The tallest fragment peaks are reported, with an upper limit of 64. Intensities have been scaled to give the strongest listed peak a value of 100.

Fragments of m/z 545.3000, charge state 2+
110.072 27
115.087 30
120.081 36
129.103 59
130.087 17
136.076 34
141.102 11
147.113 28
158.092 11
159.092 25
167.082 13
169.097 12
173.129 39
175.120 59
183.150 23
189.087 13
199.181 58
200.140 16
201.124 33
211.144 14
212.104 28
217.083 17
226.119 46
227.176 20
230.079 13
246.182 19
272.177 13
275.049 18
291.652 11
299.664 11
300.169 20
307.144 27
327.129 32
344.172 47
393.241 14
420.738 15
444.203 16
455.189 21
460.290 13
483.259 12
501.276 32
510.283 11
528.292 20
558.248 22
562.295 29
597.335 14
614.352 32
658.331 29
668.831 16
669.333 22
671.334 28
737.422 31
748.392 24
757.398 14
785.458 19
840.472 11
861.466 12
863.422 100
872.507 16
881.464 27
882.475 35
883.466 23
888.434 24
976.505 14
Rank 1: LLDSVQTSAR (confidence 99%)
Mods: none; Elemental formula: C45H80N14O17; Mass error: +2.6 ppm; Cleavages seen: 6 of 9; Precursor neutral mass: 1088.585 Da; Stretches of unproven order: S4-V5, Q6-T7, S8-A9
Fragment assignments:
- 158.092: y1-NH3
- 175.120: y1
- 199.181: a2
- 227.176: b2
- 510.283: b5-H2O
- 528.292: b5
- 562.295: y5
- 748.392: y7
- 757.398: b7
- 863.422: y8
- 976.505: y9
Likely also present: KKEDLPQPNDQPIINHC(cam)K, charge 4, m/z 544.28; its peaks: y1 147.113, y2 307.144, y3 444.203, y4 558.248, b5 614.352, y7 881.464

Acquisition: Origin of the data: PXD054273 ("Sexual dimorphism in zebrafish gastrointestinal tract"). Sample from Danio rerio. Experimental condition: material: gastrointestinal tract. Protease used: trypsin. The measurements used Q Exactive HF as the mass spectrometer and HCD for fragmentation.